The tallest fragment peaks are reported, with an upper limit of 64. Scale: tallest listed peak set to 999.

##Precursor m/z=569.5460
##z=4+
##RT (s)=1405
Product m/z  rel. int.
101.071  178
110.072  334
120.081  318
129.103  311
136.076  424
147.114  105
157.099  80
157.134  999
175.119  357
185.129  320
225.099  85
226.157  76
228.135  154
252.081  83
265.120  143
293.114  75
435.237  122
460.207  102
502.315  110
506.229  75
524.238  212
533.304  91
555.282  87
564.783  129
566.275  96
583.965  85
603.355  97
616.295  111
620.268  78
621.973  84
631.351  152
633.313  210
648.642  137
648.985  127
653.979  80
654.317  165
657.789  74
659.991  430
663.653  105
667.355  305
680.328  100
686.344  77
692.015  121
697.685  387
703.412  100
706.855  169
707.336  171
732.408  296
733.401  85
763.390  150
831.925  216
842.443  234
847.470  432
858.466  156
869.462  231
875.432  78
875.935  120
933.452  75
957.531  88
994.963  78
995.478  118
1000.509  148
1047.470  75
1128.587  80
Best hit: ALLNNSHLFHQMHTEAQKR [0.99]
Explained intensity: 53%
Backbone bonds with an ion: 15 of 18
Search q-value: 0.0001
Protein: Dihydrolipoyl dehydrogenase, mitochondrial (LPD1, P09624)
Protein positions: 75-93
Annotation: 101.071: Imm-Q, 110.072: Imm-H, 120.081: Imm-F, 157.134: a2, 175.119: y1, 185.129: b2, 225.099: int(SH), 228.135: int(LN), 435.237: y7++, 502.315: y4, 564.783: y9++, 583.965: y14+++, 621.973: y15+++, 631.351: y5, 633.313: y10++, 659.991: y16+++, 697.685: y17+++, 706.855: y11++, 732.408: y6, 763.390: y12++, 831.925: y13++, 869.462: y7, 875.432: y14++, 875.935: y14++ iso1, 1000.509: y8

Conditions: The sample originates from Saccharomyces cerevisiae. Sample details: material: mitochondria; genotype: wild type; method: Orbitrap Exploris 480, DDA positive mode. Digestion of the proteins employed trypsin. Ion dissociation was performed by HCD.